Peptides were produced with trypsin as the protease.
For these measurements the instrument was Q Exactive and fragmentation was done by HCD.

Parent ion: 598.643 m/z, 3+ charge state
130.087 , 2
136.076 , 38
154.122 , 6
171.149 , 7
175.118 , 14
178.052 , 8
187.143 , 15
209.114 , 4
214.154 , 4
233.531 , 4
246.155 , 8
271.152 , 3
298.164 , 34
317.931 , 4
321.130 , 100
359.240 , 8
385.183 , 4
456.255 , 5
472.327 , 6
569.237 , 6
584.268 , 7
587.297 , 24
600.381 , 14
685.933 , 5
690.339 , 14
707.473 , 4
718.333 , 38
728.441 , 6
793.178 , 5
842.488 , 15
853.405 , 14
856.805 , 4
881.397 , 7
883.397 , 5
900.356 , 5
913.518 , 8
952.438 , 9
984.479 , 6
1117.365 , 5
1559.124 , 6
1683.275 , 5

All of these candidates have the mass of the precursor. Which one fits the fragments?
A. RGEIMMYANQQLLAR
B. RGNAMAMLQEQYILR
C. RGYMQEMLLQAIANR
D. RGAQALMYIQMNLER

A, namely RGEIMMYANQQLLAR.

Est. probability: 99%
Peak assignments:
m/z 136.076: imm. Y
m/z 175.118: y1
m/z 246.155: y2
m/z 359.240: y3
m/z 456.255: b4
m/z 472.327: y4
m/z 587.297: b5
m/z 600.381: y5
m/z 690.339: a6
m/z 718.333: b6
m/z 728.441: y6
m/z 842.488: y7
m/z 853.405: a7
m/z 881.397: b7
m/z 913.518: y8
m/z 952.438: b8